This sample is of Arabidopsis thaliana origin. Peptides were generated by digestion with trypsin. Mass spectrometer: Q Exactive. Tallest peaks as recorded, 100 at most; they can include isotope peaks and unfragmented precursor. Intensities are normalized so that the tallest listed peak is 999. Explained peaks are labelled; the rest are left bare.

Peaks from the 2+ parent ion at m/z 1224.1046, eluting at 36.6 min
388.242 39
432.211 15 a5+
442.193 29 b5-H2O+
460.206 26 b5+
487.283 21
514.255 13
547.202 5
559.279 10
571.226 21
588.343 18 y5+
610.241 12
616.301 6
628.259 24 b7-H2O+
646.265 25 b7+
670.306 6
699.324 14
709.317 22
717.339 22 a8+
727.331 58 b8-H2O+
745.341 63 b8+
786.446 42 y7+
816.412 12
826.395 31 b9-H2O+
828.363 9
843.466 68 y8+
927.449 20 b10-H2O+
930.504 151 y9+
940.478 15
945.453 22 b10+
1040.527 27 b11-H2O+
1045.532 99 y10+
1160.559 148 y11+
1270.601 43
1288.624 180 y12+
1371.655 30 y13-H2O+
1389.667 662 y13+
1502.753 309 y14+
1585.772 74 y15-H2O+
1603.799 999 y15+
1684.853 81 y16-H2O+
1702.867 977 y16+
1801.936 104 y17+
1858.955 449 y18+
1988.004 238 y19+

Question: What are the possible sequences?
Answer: GTSDVEGVVTLTQDDSGPTTVNVR
Confidence: 0.99

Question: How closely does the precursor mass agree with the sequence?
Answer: The calculated m/z is 1224.0984, so the error is +5.0 ppm.

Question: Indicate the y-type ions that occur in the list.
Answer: y5, y7, y8, y9, y10, y11, y12, y13, y14, y15, y16, y17, y18 and y19.

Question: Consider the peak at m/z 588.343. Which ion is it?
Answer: m/z 588.343 corresponds to y5+, i.e. the last 5 residues (TVNVR), charge 1+.